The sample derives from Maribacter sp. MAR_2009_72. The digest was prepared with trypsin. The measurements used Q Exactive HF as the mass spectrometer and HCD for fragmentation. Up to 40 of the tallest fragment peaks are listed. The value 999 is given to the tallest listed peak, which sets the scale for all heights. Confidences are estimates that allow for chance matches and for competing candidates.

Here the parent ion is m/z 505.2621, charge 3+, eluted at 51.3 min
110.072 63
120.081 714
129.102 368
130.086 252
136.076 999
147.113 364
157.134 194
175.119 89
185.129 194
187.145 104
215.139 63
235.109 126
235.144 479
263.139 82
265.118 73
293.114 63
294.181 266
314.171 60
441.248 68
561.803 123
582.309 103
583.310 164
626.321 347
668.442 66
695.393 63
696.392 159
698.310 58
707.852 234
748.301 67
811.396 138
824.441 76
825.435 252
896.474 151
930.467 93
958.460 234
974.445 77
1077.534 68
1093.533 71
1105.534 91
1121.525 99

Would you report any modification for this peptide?
No, nothing to report.

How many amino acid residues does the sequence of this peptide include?
Residue count: 12.

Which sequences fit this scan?
VYEADRPELFFK (99%)

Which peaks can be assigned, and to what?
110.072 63 n/a
120.081 714 imm F
129.102 368 y1-H2O
130.086 252 y1-NH3
136.076 999 imm Y
147.113 364 y1
157.134 194 n/a
175.119 89 n/a
185.129 194 n/a
187.145 104 n/a
215.139 63 n/a
235.109 126 n/a
235.144 479 a2
263.139 82 b2
265.118 73 int YE-CO
293.114 63 int YE
294.181 266 y2
314.171 60 n/a
441.248 68 y3
561.803 123 y9^2
582.309 103 n/a
583.310 164 n/a
626.321 347 y10^2
668.442 66 n/a
695.393 63 n/a
696.392 159 n/a
698.310 58 n/a
707.852 234 y11^2
748.301 67 n/a
811.396 138 n/a
824.441 76 n/a
825.435 252 n/a
896.474 151 n/a
930.467 93 n/a
958.460 234 n/a
974.445 77 n/a
1077.534 68 n/a
1093.533 71 n/a
1105.534 91 n/a
1121.525 99 n/a

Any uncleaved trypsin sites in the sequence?
No missed cleavages.

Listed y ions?
y1, y2, y3, y9, y10 and y11.